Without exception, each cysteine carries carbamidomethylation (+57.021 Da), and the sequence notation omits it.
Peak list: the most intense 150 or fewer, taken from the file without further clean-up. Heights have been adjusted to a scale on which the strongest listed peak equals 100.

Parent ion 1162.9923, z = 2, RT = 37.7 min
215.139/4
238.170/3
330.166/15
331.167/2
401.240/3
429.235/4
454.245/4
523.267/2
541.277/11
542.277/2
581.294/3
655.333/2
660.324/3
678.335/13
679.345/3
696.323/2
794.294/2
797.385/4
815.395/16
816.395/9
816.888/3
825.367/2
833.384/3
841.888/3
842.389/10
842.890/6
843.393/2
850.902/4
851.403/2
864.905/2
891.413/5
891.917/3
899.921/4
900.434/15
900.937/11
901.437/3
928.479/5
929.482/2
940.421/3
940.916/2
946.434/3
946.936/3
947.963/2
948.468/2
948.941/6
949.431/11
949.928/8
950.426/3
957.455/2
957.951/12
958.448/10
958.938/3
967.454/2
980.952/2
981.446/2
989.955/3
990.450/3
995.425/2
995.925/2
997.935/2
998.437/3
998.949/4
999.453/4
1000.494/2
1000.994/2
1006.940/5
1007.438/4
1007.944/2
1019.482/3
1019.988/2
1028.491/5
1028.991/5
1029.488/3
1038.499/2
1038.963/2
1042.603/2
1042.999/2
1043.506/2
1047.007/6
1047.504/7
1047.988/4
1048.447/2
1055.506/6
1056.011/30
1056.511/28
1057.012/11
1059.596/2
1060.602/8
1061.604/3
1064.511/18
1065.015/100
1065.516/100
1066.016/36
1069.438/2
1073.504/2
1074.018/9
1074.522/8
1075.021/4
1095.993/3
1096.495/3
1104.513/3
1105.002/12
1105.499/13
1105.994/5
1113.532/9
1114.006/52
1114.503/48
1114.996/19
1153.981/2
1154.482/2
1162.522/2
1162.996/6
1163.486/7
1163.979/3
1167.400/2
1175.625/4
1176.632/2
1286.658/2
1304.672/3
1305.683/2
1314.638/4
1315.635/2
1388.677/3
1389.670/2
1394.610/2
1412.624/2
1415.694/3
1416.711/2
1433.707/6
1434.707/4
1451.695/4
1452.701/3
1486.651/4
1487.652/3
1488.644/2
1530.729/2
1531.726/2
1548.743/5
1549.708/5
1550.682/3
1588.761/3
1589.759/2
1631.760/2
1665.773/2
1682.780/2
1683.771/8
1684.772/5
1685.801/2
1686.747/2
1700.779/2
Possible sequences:
  TLDVS(ph)T(ph)DEEDK(+4)IHHSSESK(+4)	99%
Mods: phosphorylation on S5, phosphorylation on T6, a SILAC label on K11 and a SILAC label on K19
Calculated monoisotopic mass: 2323.9698 Da
Explained intensity: 32%
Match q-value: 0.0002
Protein: Intron Large complex component GCFC2 (GCFC2, P16383)
Location: 92-110
Neutral mass: 2323.970 Da
Order not shown by the fragments: T1-L2, S5-T6, S16-E17, S18-K19
Peak annotations: 215.139 = b2, 238.170 = y2, 330.166 = b3, 331.167 = b3 iso1, 401.240 = a4, 429.235 = b4, 454.245 = y4, 523.267 = y5-H2O, 541.277 = y5, 542.277 = y5 iso1, 660.324 = y6-H2O, 678.335 = y6, 794.294 = b7-H3PO4, 797.385 = y7-H2O, 815.395 = y7, 816.395 = y7 iso1, 928.479 = y8, 929.482 = y8 iso1, 949.431 = y16-H3PO4^2+, 949.928 = y16-H3PO4^2+ iso1, 950.426 = y16-H3PO4^2+ iso2, 995.425 = b17-H3PO4^2+, 995.925 = b17-H3PO4^2+ iso1, 1006.940 = y17-H3PO4^2+, 1007.438 = y17-H3PO4^2+ iso1, 1007.944 = y17-H3PO4^2+ iso2, 1060.602 = y9, 1061.604 = y9 iso1, 1114.006 = parent-H3PO4^2+, 1114.503 = parent-H3PO4^2+ iso1, 1114.996 = parent-H3PO4^2+ iso2, 1153.981 = parent-H2O^2+, 1154.482 = parent-H2O^2+ iso1, 1162.996 = parent^2+, 1167.400 = b10-H3PO4, 1175.625 = y10, 1176.632 = y10 iso1, 1286.658 = y11-H2O, 1304.672 = y11, 1305.683 = y11 iso1, 1412.624 = b12-H3PO4, 1415.694 = y12-H2O, 1433.707 = y12, 1434.707 = y12 iso1, 1530.729 = y13-H2O, 1531.726 = y13-H2O iso1, 1548.743 = y13

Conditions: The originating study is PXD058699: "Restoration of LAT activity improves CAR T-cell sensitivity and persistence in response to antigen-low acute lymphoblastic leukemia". The sample analysed here came from Homo sapiens. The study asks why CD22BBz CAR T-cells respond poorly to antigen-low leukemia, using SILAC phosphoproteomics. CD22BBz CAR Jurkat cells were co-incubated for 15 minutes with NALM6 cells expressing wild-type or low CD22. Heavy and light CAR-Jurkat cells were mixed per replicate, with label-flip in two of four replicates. Recorded for this sample: strain: Jurkat (CD22BBz CAR clone) co-incubated with NALM6; material: cells; time: 15 min co-incubation; extract: phosphopeptides (TiO2 and Fe-NTA enrichment); fraction: high pH fraction 6. The proteins underwent trypsin digestion. Run on Q Exactive HF-X, fragmented with HCD.